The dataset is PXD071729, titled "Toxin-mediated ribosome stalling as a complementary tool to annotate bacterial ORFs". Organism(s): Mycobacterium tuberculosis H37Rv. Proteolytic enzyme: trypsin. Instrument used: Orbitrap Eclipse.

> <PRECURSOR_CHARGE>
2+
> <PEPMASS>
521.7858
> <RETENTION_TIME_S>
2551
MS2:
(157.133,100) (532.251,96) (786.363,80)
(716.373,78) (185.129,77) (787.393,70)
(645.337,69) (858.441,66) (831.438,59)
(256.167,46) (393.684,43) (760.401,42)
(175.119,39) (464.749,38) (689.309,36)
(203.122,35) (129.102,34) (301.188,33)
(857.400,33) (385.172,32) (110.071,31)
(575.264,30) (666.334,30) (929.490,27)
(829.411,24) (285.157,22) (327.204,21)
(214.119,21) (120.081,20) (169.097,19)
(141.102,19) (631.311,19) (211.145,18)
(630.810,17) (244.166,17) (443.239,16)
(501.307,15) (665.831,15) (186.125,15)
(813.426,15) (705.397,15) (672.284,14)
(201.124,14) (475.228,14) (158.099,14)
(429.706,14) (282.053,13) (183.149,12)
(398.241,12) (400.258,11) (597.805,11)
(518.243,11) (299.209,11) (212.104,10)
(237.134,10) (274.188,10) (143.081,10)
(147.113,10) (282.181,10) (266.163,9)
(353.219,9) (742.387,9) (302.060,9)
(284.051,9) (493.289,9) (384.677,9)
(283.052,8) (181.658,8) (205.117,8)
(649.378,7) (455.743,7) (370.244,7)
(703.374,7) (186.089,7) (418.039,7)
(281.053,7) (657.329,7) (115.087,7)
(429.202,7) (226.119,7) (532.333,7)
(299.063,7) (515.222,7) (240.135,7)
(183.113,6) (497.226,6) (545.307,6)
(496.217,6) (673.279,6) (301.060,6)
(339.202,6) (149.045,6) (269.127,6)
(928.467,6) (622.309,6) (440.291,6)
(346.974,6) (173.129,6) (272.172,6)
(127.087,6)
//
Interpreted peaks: 175.12 [y1]; 475.23 [y4]; 532.25 [y5]; 645.34 [y6]; 716.37 [y7]; 858.44 [y9]; 929.49 [y10]; 185.13 [b2]; 256.17 [b3]; 327.20 [b4]; 398.24 [b5]; 515.22 [y5-NH3]; 157.13 [a2]; 299.21 [a4]; 370.24 [a5]; 214.12 [int AAA]; 285.16 [int AAAA]
Top hit: LAAAALGGNER
Reliability: very strong, 99%
PTMs: none | Molecular formula: C43H75N15O15 | Protein match: Biotin-dependent 3-methylcrotonyl-coenzyme A carboxylase beta1 subunit (accD1, I6YDK7) | Precursor neutral mass: 1041.557 Da | Stretches of unproven order: G8-E10